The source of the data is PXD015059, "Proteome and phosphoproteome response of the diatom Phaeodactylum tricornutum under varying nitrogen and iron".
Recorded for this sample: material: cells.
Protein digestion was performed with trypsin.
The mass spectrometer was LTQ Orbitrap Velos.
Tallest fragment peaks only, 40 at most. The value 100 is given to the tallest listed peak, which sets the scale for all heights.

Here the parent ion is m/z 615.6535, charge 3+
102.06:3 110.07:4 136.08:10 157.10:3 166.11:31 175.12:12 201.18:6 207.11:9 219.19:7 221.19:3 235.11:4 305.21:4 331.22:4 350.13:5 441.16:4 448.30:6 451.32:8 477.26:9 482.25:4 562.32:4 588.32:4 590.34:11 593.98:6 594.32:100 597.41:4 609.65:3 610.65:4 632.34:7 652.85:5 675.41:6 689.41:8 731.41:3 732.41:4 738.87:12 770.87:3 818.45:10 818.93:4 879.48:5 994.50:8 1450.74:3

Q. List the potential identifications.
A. (itraq8)-GDLVEFSM(ox)VTDRR
ID confidence: 99%

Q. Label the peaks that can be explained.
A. 102.06 -> immonium E | 166.11 -> y2 2+ | 175.12 -> y1 | 305.21 -> tag ion | 331.22 -> y2 | 477.26 -> b2 | 590.34 -> b3 | 594.32 -> prec-CH4SO 3+ | 609.65 -> prec-H2O 3+ | 689.41 -> b4 | 818.45 -> b5

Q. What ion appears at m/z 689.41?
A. The signal at m/z 689.41 is annotated b4: the first 4 residues (GDLV), charge 1+.